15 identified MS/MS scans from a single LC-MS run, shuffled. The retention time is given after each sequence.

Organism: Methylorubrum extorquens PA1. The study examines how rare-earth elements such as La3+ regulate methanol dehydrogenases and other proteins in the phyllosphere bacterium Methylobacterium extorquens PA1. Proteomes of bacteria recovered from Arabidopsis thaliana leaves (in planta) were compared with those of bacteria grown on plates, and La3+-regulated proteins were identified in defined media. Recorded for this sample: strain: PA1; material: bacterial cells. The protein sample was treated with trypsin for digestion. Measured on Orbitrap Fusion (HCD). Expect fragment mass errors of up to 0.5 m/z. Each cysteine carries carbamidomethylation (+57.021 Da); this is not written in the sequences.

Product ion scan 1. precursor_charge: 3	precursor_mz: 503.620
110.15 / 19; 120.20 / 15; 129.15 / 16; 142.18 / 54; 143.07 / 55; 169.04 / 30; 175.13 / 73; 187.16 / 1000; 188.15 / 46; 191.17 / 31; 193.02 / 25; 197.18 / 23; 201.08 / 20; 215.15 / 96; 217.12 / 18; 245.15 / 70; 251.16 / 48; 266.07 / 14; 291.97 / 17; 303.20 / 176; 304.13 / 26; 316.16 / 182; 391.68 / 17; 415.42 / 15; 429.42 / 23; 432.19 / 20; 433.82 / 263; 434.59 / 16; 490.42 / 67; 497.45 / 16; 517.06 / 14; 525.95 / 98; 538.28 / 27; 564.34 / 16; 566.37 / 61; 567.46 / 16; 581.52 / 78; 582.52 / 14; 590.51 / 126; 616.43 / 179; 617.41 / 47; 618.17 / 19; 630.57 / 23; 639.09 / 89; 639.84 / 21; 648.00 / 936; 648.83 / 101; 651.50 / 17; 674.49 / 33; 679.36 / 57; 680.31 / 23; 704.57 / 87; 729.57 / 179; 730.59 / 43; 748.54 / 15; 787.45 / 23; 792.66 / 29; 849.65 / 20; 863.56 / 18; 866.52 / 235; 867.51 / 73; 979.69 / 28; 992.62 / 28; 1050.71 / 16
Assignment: TIDEAIHLLAEKR (confidence 0.99)
Fragment matches: 175.13 (y1); 187.16 (a2); 197.18 (b2-H2O); 215.15 (b2); 303.20 (y2); 432.19 (y3); 433.82 (y7 2+); 490.42 (y8 2+); 525.95 (y9 2+); 590.51 (y10 2+); 616.43 (y5); 617.41 (y5 isotope); 639.09 (y11-H2O 2+); 648.00 (y11 2+); 704.57 (y12 2+); 729.57 (y6); 730.59 (y6 isotope); 866.52 (y7); 867.51 (y7 isotope); 979.69 (y8)
Eluted at 53.7 min

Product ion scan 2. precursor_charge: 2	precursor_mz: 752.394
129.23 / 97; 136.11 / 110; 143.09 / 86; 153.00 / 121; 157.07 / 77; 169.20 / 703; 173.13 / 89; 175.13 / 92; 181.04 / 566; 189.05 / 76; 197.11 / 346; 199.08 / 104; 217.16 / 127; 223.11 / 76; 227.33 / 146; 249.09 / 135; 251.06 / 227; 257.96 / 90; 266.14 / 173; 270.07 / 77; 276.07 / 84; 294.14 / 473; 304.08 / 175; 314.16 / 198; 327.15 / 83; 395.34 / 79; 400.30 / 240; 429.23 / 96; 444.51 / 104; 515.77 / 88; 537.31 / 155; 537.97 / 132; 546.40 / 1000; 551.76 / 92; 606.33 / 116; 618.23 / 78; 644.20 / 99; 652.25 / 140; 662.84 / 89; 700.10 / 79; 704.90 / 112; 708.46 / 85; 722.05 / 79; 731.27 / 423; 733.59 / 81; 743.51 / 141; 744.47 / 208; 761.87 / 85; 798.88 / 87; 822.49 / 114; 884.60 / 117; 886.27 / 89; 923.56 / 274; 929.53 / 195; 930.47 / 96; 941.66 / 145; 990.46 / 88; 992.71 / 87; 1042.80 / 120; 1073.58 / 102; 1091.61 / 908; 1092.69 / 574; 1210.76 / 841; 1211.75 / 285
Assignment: SEPVPATGFSIGVSR (confidence 0.99)
Fragment matches: 157.07 (y1-H2O); 175.13 (y1); 189.05 (a2); 199.08 (b2-H2O); 217.16 (b2); 314.16 (b3); 395.34 (b4-H2O); 400.30 (y4-H2O); 546.40 (y11 2+); 618.23 (y6); 700.10 (y14-H2O 2+); 743.51 (parent-H2O 2+); 822.49 (y8); 886.27 (b9); 923.56 (y9); 1073.58 (y11-H2O); 1091.61 (y11); 1092.69 (y11 isotope)
Eluted at 61.4 min

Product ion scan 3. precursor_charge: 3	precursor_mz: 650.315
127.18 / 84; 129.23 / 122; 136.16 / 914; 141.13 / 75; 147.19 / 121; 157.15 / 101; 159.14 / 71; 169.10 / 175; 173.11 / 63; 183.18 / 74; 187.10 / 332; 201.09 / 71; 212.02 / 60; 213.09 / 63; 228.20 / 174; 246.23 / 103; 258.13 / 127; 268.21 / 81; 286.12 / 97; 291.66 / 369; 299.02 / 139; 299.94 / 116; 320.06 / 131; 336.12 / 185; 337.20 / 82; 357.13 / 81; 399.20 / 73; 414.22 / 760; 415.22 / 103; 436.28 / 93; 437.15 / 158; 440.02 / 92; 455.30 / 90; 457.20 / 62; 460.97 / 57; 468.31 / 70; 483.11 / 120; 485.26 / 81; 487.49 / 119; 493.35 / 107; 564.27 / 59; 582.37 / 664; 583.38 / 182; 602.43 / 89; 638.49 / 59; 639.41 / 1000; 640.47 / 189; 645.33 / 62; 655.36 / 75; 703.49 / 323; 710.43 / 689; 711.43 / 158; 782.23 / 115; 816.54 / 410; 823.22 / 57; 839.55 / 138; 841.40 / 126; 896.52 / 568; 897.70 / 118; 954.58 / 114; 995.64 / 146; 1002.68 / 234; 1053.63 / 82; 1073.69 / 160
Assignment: GDYFGDDALVGEAGPAPAVK (confidence 0.99)
Fragment matches: 136.16 (immonium Y); 147.19 (y1); 159.14 (y3 2+); 173.11 (b2); 228.20 (y2-H2O); 246.23 (y2); 291.66 (y6 2+); 336.12 (b3); 414.22 (y4); 415.22 (y4 isotope); 468.31 (y5-NH3); 483.11 (b4); 485.26 (y5); 582.37 (y6); 583.38 (y6 isotope); 639.41 (y7); 640.47 (y7 isotope); 655.36 (b6); 710.43 (y8); 711.43 (y8 isotope); 823.22 (b8-H2O); 839.55 (y9); 841.40 (b8); 896.52 (y10); 897.70 (y10 isotope); 995.64 (y11)
Eluted at 70.9 min

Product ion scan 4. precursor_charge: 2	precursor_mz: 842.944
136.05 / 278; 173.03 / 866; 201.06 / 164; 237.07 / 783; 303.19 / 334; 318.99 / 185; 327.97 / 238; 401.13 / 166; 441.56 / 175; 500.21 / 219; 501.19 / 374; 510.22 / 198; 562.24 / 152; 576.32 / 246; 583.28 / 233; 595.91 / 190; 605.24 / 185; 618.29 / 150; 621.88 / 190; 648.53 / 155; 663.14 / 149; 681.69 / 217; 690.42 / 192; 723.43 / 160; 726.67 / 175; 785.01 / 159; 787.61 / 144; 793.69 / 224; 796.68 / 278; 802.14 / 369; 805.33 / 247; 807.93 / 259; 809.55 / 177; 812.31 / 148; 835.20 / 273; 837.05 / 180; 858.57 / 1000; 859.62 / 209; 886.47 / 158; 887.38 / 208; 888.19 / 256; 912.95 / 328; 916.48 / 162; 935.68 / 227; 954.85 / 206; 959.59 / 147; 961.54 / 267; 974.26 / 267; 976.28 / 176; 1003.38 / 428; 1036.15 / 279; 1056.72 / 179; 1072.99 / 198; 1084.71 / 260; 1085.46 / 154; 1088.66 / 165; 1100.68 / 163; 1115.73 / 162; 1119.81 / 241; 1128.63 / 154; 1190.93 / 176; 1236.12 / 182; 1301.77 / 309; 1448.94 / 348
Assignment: VHFDNLTPLFPTQR (confidence 0.99)
Fragment matches: 237.07 (b2); 303.19 (y2); 501.19 (y4); 648.53 (y5); 793.69 (y13 2+); 809.55 (b7-H2O); 858.57 (y7); 859.62 (y7 isotope); 959.59 (y8); 1301.77 (y11); 1448.94 (y12)
Eluted at 68.2 min

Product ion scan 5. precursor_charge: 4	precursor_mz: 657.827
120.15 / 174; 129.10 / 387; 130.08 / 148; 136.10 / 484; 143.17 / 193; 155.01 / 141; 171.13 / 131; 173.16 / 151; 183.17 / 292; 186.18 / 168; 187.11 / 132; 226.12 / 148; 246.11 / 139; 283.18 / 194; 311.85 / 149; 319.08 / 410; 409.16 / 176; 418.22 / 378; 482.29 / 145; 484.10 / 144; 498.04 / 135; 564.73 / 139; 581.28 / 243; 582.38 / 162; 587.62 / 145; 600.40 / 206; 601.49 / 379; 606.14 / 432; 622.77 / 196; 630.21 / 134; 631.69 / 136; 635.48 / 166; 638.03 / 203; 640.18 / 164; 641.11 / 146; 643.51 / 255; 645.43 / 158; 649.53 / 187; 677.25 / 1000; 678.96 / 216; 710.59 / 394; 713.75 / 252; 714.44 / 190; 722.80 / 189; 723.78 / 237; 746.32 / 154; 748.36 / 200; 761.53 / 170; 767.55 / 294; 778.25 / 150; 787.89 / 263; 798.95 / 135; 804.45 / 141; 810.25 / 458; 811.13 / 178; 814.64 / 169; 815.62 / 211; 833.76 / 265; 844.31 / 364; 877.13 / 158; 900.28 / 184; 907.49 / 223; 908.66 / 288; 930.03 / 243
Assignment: EAEGNVTLKIEEAADKDSFYVSGR (confidence 0.99)
Fragment matches: 120.15 (immonium F); 136.10 (immonium Y); 173.16 (a2); 319.08 (y3); 418.22 (y4); 581.28 (y5); 677.25 (y18 3+); 722.80 (y13 2+); 810.25 (y22 3+); 844.31 (y15 2+); 907.49 (b17 2+)
Eluted at 62.6 min

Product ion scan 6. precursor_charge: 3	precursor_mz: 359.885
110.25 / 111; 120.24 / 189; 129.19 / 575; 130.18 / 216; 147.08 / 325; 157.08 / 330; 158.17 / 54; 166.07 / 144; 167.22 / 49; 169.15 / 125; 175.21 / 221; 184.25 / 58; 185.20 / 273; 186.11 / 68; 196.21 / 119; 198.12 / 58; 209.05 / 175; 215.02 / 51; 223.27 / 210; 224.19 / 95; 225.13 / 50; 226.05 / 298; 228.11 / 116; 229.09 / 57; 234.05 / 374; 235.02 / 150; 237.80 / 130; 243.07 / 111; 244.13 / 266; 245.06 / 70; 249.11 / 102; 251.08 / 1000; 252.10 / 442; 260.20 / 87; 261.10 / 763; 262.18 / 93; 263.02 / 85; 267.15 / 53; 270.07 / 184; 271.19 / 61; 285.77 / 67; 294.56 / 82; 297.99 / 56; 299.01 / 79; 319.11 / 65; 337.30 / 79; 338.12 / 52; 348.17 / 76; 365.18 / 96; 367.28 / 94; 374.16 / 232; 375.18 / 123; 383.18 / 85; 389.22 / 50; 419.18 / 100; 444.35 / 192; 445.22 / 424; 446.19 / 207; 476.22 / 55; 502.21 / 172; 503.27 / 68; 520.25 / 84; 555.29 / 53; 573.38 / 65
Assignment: LHPATLAINK (confidence 0.99)
Fragment matches: 147.08 (y1); 243.07 (y2-H2O); 244.13 (y2-NH3); 251.08 (b2); 261.10 (y2); 348.17 (b3); 374.16 (y3); 419.18 (b4); 445.22 (y4); 502.21 (b5-H2O); 503.27 (b5-H2O isotope); 520.25 (b5)
Eluted at 27.1 min

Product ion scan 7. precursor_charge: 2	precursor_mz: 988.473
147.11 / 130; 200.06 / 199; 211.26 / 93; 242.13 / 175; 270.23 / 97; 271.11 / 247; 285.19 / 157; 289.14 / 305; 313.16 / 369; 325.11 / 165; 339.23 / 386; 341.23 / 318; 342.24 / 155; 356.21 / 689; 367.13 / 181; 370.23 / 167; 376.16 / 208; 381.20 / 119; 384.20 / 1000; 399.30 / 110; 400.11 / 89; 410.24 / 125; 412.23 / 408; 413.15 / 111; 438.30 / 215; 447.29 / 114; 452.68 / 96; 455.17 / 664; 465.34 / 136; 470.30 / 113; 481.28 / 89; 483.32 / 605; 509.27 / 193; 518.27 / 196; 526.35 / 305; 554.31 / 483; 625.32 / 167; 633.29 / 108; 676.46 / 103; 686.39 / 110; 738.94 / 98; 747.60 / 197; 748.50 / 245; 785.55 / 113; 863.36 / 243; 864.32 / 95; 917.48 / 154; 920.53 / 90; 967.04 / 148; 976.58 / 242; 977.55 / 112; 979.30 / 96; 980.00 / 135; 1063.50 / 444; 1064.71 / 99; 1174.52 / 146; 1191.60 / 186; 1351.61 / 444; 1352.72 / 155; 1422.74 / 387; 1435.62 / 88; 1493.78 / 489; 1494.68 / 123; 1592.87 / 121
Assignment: AAAGLVAACQSLDDDAASAAK (confidence 0.99)
Fragment matches: 147.11 (y1); 200.06 (y2-H2O); 271.11 (b4); 289.14 (y3); 356.21 (a5); 376.16 (y4); 384.20 (b5); 447.29 (y5); 465.34 (b6-H2O); 483.32 (b6); 518.27 (y6); 526.35 (a7); 554.31 (b7); 625.32 (b8); 633.29 (y7); 676.46 (y13 2+); 747.60 (y15 2+); 863.36 (y9); 864.32 (y9 isotope); 917.48 (y19 2+); 976.58 (y10); 977.55 (y10 isotope); 979.30 (parent-H2O 2+); 1063.50 (y11); 1174.52 (y12-NH3); 1191.60 (y12); 1351.61 (y13); 1352.72 (y13 isotope); 1422.74 (y14); 1493.78 (y15); 1494.68 (y15 isotope); 1592.87 (y16)
Eluted at 56.8 min

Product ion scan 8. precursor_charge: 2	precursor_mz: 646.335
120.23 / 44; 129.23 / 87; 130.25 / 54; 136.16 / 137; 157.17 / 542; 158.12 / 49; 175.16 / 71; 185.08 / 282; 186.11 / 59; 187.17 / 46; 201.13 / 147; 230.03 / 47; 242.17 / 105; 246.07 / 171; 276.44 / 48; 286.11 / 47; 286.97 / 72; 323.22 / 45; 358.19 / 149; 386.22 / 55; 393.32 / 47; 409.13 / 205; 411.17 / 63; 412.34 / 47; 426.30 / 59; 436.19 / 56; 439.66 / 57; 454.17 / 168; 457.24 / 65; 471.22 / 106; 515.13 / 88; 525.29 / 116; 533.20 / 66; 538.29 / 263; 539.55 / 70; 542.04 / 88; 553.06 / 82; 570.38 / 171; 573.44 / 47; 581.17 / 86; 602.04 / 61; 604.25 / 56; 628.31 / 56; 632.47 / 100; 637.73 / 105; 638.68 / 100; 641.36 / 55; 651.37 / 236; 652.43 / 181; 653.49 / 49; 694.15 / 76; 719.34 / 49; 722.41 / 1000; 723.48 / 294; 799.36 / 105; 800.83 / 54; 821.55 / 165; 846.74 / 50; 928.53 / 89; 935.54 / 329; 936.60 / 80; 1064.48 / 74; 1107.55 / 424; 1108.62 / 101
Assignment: ALGDNVALEYAR (confidence 0.99)
Fragment matches: 136.16 (immonium Y); 157.17 (a2); 175.16 (y1); 185.08 (b2); 242.17 (b3); 246.07 (y2); 409.13 (y3); 411.17 (y7 2+); 454.17 (b5-NH3); 471.22 (b5); 538.29 (y4); 570.38 (b6); 641.36 (b7); 651.37 (y5); 722.41 (y6); 723.48 (y6 isotope); 821.55 (y7); 935.54 (y8); 936.60 (y8 isotope); 1107.55 (y10); 1108.62 (y10 isotope)
Eluted at 54.9 min

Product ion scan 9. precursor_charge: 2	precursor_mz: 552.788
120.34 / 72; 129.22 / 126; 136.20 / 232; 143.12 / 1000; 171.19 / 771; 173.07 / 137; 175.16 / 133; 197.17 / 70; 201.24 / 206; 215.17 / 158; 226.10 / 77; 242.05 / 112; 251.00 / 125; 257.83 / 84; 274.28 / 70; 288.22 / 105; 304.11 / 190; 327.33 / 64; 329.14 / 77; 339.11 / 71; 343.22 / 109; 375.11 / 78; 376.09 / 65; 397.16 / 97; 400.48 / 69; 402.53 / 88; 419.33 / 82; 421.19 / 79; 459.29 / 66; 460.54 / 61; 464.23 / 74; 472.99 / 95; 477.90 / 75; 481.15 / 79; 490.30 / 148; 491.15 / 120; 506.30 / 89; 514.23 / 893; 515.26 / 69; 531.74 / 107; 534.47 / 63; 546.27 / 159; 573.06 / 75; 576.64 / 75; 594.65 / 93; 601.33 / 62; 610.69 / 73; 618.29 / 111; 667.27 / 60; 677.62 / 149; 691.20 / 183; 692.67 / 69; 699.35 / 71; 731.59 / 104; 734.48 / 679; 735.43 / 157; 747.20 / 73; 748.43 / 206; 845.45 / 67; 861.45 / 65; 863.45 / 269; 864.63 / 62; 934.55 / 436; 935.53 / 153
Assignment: AVAEGYPEIR (confidence 0.99)
Fragment matches: 136.20 (immonium Y); 143.12 (a2); 171.19 (b2); 175.16 (y1); 242.05 (b3); 288.22 (y2); 343.22 (a4); 514.23 (y4); 515.26 (y4 isotope); 734.48 (y6); 735.43 (y6 isotope); 845.45 (y7-H2O); 863.45 (y7); 864.63 (y7 isotope); 934.55 (y8); 935.53 (y8 isotope)
Eluted at 38.5 min

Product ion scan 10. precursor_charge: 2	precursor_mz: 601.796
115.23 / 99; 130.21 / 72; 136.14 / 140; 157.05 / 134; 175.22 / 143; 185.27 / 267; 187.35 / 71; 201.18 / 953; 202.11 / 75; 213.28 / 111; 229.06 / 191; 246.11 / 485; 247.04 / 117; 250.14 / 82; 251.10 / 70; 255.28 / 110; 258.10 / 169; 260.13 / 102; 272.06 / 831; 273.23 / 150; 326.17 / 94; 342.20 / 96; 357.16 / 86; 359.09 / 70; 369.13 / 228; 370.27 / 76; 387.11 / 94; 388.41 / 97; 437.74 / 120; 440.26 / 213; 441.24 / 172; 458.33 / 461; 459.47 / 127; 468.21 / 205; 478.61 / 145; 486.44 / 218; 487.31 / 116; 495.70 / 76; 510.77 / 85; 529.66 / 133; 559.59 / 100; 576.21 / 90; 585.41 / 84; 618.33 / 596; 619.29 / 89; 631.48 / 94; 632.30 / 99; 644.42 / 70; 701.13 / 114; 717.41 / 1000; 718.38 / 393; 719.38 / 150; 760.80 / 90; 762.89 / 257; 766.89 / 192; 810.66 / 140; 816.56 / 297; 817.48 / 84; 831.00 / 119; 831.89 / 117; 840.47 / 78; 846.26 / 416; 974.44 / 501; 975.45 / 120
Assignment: DIGTVVCPDAR (confidence 0.99)
Fragment matches: 175.22 (y1); 201.18 (a2); 229.06 (b2); 246.11 (y2); 258.10 (a3); 369.13 (b4-H2O); 370.27 (b4-H2O isotope); 387.11 (b4); 440.26 (y4-H2O); 458.33 (y4); 486.44 (b5); 585.41 (b6); 618.33 (y5); 619.29 (y5 isotope); 717.41 (y6); 718.38 (y6 isotope); 816.56 (y7); 817.48 (y7 isotope); 974.44 (y9); 975.45 (y9 isotope)
Eluted at 46.6 min

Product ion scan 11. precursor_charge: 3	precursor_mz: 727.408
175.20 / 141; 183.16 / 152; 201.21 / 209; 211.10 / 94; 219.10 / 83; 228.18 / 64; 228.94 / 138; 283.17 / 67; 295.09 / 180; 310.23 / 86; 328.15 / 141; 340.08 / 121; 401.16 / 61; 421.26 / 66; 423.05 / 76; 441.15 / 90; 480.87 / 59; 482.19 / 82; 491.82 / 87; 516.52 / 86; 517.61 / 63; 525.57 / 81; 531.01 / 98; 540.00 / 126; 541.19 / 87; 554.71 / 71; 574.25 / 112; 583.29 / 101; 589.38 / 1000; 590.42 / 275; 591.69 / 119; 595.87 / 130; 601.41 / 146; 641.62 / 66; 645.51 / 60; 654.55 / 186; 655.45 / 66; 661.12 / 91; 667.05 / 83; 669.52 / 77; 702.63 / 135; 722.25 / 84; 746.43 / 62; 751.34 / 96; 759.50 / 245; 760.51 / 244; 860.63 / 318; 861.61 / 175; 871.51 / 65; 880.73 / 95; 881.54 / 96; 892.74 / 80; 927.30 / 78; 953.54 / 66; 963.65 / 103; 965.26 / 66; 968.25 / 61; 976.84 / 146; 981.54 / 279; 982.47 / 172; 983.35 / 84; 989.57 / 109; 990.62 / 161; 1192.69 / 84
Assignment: DLVGRLPETPLETGIPAFVR (confidence 0.99)
Fragment matches: 175.20 (y1); 201.21 (a2); 211.10 (b2-H2O or y3 2+); 310.23 (b3-H2O); 328.15 (b3); 421.26 (y3); 531.01 (b10-H2O 2+); 540.00 (b10 2+); 589.38 (y5); 590.42 (y5 isotope); 654.55 (b6); 655.45 (b6 isotope); 661.12 (b12 2+); 702.63 (y6 or b13-H2O 2+); 751.34 (b7); 759.50 (y7); 860.63 (y8); 861.61 (y8 isotope); 871.51 (b17-H2O 2+); 880.73 (b17 2+ or b8); 927.30 (y17 2+); 953.54 (a9); 963.65 (b9-H2O); 976.84 (y18 2+); 981.54 (b9); 982.47 (b9 isotope); 989.57 (y9)
Eluted at 90.2 min

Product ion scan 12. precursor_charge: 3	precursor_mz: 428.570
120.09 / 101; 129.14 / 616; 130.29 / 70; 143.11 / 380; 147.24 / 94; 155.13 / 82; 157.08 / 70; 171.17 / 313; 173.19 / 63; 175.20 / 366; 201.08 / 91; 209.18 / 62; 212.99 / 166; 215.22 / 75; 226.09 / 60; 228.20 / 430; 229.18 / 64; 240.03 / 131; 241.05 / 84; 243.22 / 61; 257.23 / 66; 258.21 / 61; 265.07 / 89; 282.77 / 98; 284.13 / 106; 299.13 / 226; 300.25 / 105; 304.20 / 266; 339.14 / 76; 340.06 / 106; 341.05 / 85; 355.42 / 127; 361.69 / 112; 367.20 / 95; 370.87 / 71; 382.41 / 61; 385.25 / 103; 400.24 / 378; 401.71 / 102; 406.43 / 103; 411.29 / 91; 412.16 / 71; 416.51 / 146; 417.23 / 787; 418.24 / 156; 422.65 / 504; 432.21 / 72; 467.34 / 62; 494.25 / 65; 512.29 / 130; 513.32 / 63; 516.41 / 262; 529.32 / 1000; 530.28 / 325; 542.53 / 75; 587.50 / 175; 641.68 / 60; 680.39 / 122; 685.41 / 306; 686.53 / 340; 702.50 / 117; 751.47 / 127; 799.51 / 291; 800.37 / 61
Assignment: QEVKPDAVIER (confidence 0.99)
Fragment matches: 157.08 (y1-H2O); 175.20 (y1); 209.18 (y3 2+); 243.22 (b4 2+); 282.77 (b5-H2O 2+); 304.20 (y2); 400.24 (y7 2+); 417.23 (y3); 418.24 (y3 isotope); 422.65 (parent-H2O 3+); 467.34 (b4-H2O); 516.41 (y4); 587.50 (y5); 702.50 (y6); 751.47 (b7-NH3); 799.51 (y7); 800.37 (y7 isotope)
Eluted at 27.6 min

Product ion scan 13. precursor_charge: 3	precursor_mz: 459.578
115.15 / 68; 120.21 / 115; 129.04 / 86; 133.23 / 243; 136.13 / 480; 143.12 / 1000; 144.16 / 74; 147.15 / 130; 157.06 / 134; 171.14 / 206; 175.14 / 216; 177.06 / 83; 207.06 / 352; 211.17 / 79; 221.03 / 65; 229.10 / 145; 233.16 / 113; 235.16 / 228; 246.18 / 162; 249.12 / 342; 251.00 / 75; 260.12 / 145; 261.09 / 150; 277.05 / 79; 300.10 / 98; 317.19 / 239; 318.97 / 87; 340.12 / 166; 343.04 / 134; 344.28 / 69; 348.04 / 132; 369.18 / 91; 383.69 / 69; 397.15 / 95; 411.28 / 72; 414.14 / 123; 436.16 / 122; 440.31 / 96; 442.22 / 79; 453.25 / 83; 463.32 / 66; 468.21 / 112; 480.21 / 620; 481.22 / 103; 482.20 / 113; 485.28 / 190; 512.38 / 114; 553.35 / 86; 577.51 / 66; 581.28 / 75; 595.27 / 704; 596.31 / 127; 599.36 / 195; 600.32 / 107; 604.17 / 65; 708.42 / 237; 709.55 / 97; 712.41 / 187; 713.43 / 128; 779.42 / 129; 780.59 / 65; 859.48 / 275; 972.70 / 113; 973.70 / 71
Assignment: AALNDLALDYAAR (confidence 0.99)
Fragment matches: 115.15 (a2); 136.13 (immonium Y); 143.12 (b2); 175.14 (y1); 246.18 (y2); 317.19 (y3); 440.31 (b9-H2O 2+); 463.32 (y4-NH3); 468.21 (b5-NH3); 480.21 (y4); 481.22 (y4 isotope); 485.28 (b5); 581.28 (b6-NH3); 595.27 (y5); 596.31 (y5 isotope); 708.42 (y6); 709.55 (y6 isotope); 779.42 (y7); 780.59 (y7 isotope)
Eluted at 66.2 min

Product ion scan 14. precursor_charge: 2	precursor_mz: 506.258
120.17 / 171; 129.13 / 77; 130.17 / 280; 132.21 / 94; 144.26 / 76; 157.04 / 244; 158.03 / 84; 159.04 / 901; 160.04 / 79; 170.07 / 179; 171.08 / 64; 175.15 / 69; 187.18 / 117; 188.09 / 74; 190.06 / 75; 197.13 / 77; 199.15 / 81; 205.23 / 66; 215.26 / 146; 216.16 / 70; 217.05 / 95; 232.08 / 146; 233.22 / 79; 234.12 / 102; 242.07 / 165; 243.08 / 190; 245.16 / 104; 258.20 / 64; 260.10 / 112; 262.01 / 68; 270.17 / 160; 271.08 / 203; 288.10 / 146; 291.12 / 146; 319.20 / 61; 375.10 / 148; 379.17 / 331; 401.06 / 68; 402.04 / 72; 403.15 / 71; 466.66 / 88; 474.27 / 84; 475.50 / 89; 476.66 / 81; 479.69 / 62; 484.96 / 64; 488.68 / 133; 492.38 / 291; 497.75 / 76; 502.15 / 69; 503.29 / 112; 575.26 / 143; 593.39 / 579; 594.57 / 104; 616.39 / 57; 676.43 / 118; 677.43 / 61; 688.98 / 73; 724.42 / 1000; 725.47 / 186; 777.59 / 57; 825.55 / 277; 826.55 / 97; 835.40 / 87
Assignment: WTMTIFGR (confidence 0.99)
Fragment matches: 120.17 (immonium F); 175.15 (y1); 232.08 (y2); 260.10 (a2); 270.17 (b2-H2O); 288.10 (b2); 379.17 (y3); 401.06 (b3-H2O); 492.38 (y4); 502.15 (b4-H2O); 593.39 (y5); 594.57 (y5 isotope); 724.42 (y6); 725.47 (y6 isotope); 825.55 (y7); 826.55 (y7 isotope)
Eluted at 72.7 min

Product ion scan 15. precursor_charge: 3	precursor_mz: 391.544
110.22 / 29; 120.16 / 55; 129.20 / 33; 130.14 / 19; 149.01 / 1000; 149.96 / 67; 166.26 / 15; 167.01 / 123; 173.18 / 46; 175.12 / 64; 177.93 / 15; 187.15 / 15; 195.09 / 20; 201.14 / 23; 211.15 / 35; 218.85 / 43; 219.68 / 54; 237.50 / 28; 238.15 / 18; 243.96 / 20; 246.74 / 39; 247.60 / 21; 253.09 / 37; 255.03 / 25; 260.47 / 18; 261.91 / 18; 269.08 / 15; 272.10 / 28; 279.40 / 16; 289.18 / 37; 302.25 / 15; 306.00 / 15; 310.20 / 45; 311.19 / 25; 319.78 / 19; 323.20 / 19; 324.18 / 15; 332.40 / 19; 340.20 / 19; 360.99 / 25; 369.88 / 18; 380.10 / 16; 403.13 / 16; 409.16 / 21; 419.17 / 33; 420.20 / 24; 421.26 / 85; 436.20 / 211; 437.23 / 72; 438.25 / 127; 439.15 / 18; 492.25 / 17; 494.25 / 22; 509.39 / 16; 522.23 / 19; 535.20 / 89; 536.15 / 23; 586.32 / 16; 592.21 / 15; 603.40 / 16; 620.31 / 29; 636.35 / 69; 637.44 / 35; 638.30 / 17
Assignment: KGHDVTVFNR (confidence 0.99)
Fragment matches: 110.22 (immonium H); 120.16 (immonium F); 175.12 (y1); 272.10 (y2-NH3); 289.18 (y2); 419.17 (y3-NH3); 421.26 (b4-NH3); 436.20 (y3); 437.23 (y3 isotope); 438.25 (b4); 439.15 (b4 isotope); 494.25 (y8 2+); 535.20 (y4); 536.15 (y4 isotope); 620.31 (b6-H2O); 636.35 (y5); 637.44 (y5 isotope)
Eluted at 14.5 min